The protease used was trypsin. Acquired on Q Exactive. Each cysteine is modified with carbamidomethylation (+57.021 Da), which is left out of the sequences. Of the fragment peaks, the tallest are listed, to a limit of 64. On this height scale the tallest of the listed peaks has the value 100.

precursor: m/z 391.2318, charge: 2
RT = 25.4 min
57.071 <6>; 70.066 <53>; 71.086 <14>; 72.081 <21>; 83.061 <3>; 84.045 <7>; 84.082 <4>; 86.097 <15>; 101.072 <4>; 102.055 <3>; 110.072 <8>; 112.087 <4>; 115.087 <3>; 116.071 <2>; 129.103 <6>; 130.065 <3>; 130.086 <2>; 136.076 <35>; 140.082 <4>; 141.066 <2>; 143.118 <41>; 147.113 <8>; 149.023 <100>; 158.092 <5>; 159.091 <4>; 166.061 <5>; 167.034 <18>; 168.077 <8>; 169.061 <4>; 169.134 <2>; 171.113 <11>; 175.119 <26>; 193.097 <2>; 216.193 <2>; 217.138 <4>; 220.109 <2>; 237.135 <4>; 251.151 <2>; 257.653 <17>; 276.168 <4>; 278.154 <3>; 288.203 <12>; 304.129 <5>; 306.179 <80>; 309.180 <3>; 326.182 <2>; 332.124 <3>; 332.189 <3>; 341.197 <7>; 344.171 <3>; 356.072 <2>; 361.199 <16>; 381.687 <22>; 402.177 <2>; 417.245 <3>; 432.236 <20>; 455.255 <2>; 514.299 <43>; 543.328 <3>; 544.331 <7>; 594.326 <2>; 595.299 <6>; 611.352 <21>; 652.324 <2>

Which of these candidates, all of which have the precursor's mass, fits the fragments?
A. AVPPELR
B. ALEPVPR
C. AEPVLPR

The answer is A. b and y ions matched: 8 for A, 1 for B and 1 for C.

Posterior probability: 98%
Peaks accounted for: 70.066 immonium P, 72.081 immonium V, 84.045 immonium E-H2O, 86.097 immonium L/I, 102.055 immonium E, 112.087 immonium R-NH3, 143.118 a(2), 158.092 y(1)-NH3, 171.113 b(2), 175.119 y(1), 257.653 y(4)^2+, 288.203 y(2), 306.179 y(5)^2+, 417.245 y(3), 514.299 y(4), 594.326 y(5)-NH3, 611.352 y(5)